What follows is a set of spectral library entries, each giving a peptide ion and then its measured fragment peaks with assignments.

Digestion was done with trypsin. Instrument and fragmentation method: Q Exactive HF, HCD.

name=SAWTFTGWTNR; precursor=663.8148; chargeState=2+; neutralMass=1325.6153
mass	I	annotation
159.077	12	b2
159.092	100	immonium W
175.119	12	y1
187.087	14
199.180	3
221.129	3	internal TF-CO
239.114	3
242.129	3
242.150	4
243.113	3
249.124	5	internal TF
249.160	7
253.097	3
258.124	4	internal AW
260.139	8	internal WT-CO
270.124	8	internal WT-H2O
271.108	4
288.134	12	internal WT
288.203	5
289.161	5	y2
306.120	5
317.145	3
327.146	2	b3-H2O
329.146	2
345.156	15	b3
363.141	5
371.172	3
373.184	2	y3-NH3
389.182	3
390.209	14	y3
401.182	3
417.192	3
418.209	3	a4
428.194	9	b4-H2O
446.204	10	b4
482.213	4
482.737	4	y8-H2O++
510.210	5
565.313	6
567.261	4
571.320	3
575.259	5	b5-H2O
575.774	6	y9-H2O++
576.291	12	y4
633.311	44	y5
703.410	6
717.333	3	y6-NH3
734.359	60	y6
816.494	7
817.412	2
856.950	6
863.416	3	y7-H2O
864.414	4
873.954	5
881.427	77	y7
938.452	4
963.558	3
964.461	5	y8-H2O
982.474	76	y8
992.459	3
1020.583	3
1168.553	10	y9
1179.552	3
1216.583	3
P(correct): 99%

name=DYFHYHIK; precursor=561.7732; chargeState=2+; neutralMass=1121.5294
mass	I	annotation
223.155	4	internal HI-CO
230.150	3
233.092	5
242.186	4	y2-H2O
248.161	14
251.103	100	a2
251.150	11	internal HI
257.140	4	internal FH-CO
260.197	24	y2
273.135	3	internal HY-CO
279.098	33	b2
283.144	5
285.135	11	internal FH
301.130	19	internal HY
340.186	4
349.189	17	y5++
349.211	6
379.245	3	y3-H2O
397.256	25	y3
401.179	7
413.721	3
414.214	11	y6-NH3++
418.181	9
420.178	9
422.727	35	y6++
432.178	9	b6++
438.189	5	internal HYH
442.209	5
448.199	7	internal YFH
474.722	3
497.724	3
504.259	17	y7++
509.250	3
514.263	5
535.230	8
551.274	9	internal HYHI
552.766	6	prec-H2O++
552.808	5
553.263	6	prec-NH3++
557.263	3
585.258	8	internal FHYH
661.331	20
670.345	4
679.369	4
697.379	47	y5
698.290	3	a5
698.328	5
699.353	4
722.446	3
726.289	24	b5
746.421	8
748.323	4
774.415	20
831.433	3
835.354	18	a6
844.447	38	y6
847.470	3
857.453	8
861.406	3
863.348	42	b6
875.463	11
948.427	5
976.421	11
976.516	4
P(correct): 99%

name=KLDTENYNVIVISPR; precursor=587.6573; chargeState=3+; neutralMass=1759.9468
mass	I	annotation
157.097	2
175.119	6	y1
180.102	2
185.165	13	internal VI-CO
186.123	3
213.160	7	internal VI
213.797	2
213.807	2
233.165	6
248.160	5
255.145	8	y2-NH3
257.139	10
261.127	4
261.159	3
270.181	2
272.171	5	y2
278.113	6	internal NY
285.134	14
286.182	2	y5++
300.930	3
332.160	2
342.177	4	y3-NH3
357.213	5	b3
359.204	17	y3
417.216	3
430.188	3
453.289	2
457.272	7
459.208	3	internal LDTE
472.288	52	y4
481.216	2	b8-NH3++
489.731	4	b8++
516.751	2
539.263	6	b9++
555.350	2
571.304	3
571.356	100	y5
573.295	3
581.971	2
656.408	14
657.412	16
684.330	3
684.440	61	y6
701.346	17	b6
711.412	3
726.387	2
756.481	4
758.416	2
783.504	8	y7
847.392	2
864.408	13	b7
889.447	10
897.547	3	y8
904.511	3
913.531	4
961.423	6	b8-NH3
978.454	28	b8
1036.525	8
1037.511	5
1043.471	3
1060.497	5	b9-NH3
1077.521	27	b9
1173.577	2	b10-NH3
1190.600	5	b10
P(correct): 99%

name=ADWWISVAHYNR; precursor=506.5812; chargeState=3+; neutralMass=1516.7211
mass	I	annotation
159.077	10	a2
159.092	100	immonium W
159.113	5	internal SV-CO
167.056	12
168.055	2
169.053	4
170.060	10
173.129	2	internal IS-CO
175.119	6	y1
187.072	11	b2
187.087	10
187.108	3	internal SV
200.144	3
201.123	4	internal IS
214.098	13
255.149	6
271.123	4
272.176	25	internal WI-CO
274.119	5	internal DW-CO
282.181	4
284.103	4
289.162	4	y2
295.146	10	y4++
299.062	9
300.062	12
300.171	5	internal WI
301.059	16
302.113	7	internal DW
328.145	2
330.664	10	y5++
345.171	9	internal WW-CO
346.974	3
355.139	4	b3-H2O
361.026	3
362.026	3
373.148	4	b3
373.167	6	internal WW
380.198	8	y6++
387.203	2	internal WIS
401.985	4
416.037	3
417.034	5
418.035	10
418.996	15
419.033	3
419.996	32
420.993	20
423.715	22	y7++
438.885	4
452.225	16	y3
480.257	31	y8++
488.195	2	internal DWW
489.055	4
491.054	3
513.226	4
564.784	11	y9-NH3++
573.297	14	y9++
589.285	21	y4
593.295	9
660.322	33	y5
666.336	2	y10++
759.391	14	y6
846.422	59	y7
959.506	21	y8
P(correct): 99%